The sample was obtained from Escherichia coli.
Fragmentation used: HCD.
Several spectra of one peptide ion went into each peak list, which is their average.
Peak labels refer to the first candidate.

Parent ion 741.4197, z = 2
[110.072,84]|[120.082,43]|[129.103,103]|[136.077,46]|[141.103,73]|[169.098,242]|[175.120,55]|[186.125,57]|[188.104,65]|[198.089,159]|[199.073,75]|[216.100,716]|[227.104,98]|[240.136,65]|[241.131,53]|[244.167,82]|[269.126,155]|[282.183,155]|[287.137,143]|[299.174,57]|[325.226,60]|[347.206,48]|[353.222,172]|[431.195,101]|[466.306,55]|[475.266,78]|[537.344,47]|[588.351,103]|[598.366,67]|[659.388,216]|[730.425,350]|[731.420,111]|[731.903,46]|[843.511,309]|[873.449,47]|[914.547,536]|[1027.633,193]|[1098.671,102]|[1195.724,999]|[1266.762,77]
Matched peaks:
mz,ion
475.27,y4
914.55,y9
1195.72,y12 +AIP
598.37,y12^2
1266.76,y13 +A
216.10,b2 +SQ
287.14,b3 +A
129.10,y1-18
198.09,b2-18
199.07,b2-17
269.13,b3-18
188.10,a2
282.18,internal-AIP
353.22,internal-AAIP
466.31,internal-PVVLG
537.34,internal-PVVLGA
Top candidate: SQAAIPVVLGAEQAK, probability 0.80; or SQAAPIVVLGAEQAK, probability 0.10
The order of two neighbouring residues is in doubt.